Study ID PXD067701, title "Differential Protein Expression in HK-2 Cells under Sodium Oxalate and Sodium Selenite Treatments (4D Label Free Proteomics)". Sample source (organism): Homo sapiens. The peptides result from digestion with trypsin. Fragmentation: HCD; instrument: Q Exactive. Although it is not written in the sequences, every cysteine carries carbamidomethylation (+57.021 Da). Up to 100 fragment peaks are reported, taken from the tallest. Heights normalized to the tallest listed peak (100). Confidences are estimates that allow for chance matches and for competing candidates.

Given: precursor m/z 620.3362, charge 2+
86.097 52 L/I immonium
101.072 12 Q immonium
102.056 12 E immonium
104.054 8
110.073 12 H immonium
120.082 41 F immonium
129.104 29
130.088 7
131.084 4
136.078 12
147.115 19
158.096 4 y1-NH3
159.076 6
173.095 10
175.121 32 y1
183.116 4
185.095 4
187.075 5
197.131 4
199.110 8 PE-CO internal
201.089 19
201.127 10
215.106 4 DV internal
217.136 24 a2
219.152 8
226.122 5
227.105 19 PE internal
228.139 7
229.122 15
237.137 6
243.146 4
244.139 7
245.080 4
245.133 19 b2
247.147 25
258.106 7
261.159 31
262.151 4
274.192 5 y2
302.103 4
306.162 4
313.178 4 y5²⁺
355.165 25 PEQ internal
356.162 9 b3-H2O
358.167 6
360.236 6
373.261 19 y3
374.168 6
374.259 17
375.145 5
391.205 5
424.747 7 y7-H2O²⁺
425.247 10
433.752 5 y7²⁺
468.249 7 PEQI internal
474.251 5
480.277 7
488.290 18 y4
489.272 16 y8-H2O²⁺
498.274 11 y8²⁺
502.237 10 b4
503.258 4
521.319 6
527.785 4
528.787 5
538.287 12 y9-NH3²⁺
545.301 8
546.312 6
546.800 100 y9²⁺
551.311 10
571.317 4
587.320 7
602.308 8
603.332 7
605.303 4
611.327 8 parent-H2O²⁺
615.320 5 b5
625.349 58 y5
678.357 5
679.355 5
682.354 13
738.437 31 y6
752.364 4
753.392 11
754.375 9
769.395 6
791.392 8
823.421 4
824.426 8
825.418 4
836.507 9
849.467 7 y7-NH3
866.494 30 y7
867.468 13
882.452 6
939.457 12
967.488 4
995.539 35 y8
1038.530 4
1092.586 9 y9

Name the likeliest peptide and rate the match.
FPEQIHDVVR
Certainty: 99%

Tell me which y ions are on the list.
y1, y2, y3, y4, y5, y6, y7, y8 and y9.

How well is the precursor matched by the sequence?
The expected m/z is 620.3277, making the error +13.8 ppm.